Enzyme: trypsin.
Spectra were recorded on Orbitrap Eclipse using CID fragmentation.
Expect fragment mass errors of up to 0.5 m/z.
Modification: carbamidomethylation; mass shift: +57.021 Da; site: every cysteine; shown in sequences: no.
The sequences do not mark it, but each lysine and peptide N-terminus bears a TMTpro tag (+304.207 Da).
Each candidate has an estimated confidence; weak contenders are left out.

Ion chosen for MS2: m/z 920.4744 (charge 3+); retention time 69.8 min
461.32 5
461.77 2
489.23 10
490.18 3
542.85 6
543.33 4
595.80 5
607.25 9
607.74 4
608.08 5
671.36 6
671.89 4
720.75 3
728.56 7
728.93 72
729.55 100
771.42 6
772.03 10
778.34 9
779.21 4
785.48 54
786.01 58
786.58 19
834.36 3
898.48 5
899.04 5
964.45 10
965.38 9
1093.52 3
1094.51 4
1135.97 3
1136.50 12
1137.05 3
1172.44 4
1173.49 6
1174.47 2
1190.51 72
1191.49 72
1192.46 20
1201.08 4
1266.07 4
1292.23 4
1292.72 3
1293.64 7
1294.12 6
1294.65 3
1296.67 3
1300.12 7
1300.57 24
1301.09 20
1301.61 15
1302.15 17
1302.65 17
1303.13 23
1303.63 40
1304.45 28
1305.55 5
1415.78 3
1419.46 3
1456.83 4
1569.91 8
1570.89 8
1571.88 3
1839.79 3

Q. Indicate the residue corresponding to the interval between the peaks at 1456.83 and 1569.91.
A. The residue matching the gap of 113.08 is leucine or isoleucine (L/I), residue mass 113.08.

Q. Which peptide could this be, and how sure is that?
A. KIAYEQDIPEWSSDEANR
ID confidence: 0.99

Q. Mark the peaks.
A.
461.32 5 b3++
461.77 2 n/a
489.23 10 y4+
490.18 3 y4+ M+1
542.85 6 b4++
543.33 4 n/a
595.80 5 y10++
607.25 9 b5++
607.74 4 n/a
608.08 5 n/a
671.36 6 b6++
671.89 4 n/a
720.75 3 n/a
728.56 7 n/a
728.93 72 b7++
729.55 100 n/a
771.42 6 n/a
772.03 10 n/a
778.34 9 y7+
779.21 4 y7+ M+1
785.48 54 b8++
786.01 58 n/a
786.58 19 n/a
834.36 3 n/a
898.48 5 b10++
899.04 5 n/a
964.45 10 y8+
965.38 9 n/a
1093.52 3 y9+
1094.51 4 n/a
1135.97 3 n/a
1136.50 12 b14++
1137.05 3 n/a
1172.44 4 n/a
1173.49 6 y10-NH3+
1174.47 2 y10-NH3+ M+1
1190.51 72 y10+
1191.49 72 n/a
1192.46 20 n/a
1201.08 4 b15++
1266.07 4 n/a
1292.23 4 n/a
1292.72 3 n/a
1293.64 7 b17++
1294.12 6 n/a
1294.65 3 n/a
1296.67 3 n/a
1300.12 7 n/a
1300.57 24 n/a
1301.09 20 n/a
1301.61 15 n/a
1302.15 17 n/a
1302.65 17 n/a
1303.13 23 n/a
1303.63 40 y11+
1304.45 28 y11+ M+1
1305.55 5 n/a
1415.78 3 n/a
1419.46 3 n/a
1456.83 4 b7+
1569.91 8 b8+
1570.89 8 b8+ M+1
1571.88 3 n/a
1839.79 3 n/a

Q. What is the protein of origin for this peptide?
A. L-arabinose-binding periplasmic protein AraF (KY5_6183, A0A291QHL6), residues 198 to 215.